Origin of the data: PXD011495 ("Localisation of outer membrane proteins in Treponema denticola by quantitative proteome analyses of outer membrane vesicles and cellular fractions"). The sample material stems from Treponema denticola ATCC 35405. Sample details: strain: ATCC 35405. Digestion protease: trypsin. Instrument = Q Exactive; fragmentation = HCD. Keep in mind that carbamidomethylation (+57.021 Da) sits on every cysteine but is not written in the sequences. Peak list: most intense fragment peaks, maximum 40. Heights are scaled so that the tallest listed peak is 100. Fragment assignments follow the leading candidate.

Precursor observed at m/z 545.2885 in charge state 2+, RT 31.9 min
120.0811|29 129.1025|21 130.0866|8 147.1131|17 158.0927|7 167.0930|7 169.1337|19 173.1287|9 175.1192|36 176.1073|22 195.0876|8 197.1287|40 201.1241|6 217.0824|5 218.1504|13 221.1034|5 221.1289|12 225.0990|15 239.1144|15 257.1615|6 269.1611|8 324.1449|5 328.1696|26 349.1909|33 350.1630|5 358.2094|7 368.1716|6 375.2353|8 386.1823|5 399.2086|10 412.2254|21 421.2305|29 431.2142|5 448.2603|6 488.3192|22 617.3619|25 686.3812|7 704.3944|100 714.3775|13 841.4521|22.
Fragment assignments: [(175.1192, "y1"), (375.2353, "y3"), (488.3192, "y4"), (617.3619, "y5"), (704.3944, "y6"), (841.4521, "y7"), (421.2305, "y7²⁺"), (386.1823, "b3"), (158.0927, "y1-NH3"), (257.1615, "y2-NH3"), (358.2094, "y3-NH3"), (686.3812, "y6-H2O"), (412.2254, "y7-H2O²⁺"), (368.1716, "b3-H2O"), (221.1289, "a2"), (173.1287, "internal-TV-CO"), (201.1241, "internal-TV"), (217.0824, "internal-SE"), (221.1034, "internal-TH-H2O"), (225.0990, "internal-HS"), (239.1144, "internal-TH"), (431.2142, "internal-SEIT"), (120.0811, "F immonium")]
Sequence: FTHSEITVR
Match probability: 99%
Modifications: none | Formula: C48H76N14O15 | Calculated mass: 1088.5615 Da | Share of listed intensity explained: 61% | Bonds covered: 6 of 8 | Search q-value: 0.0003 | From protein: Citrate lyase, beta subunit (citE, Q73M77) | Position in protein: 58-66 | Species: Treponema denticola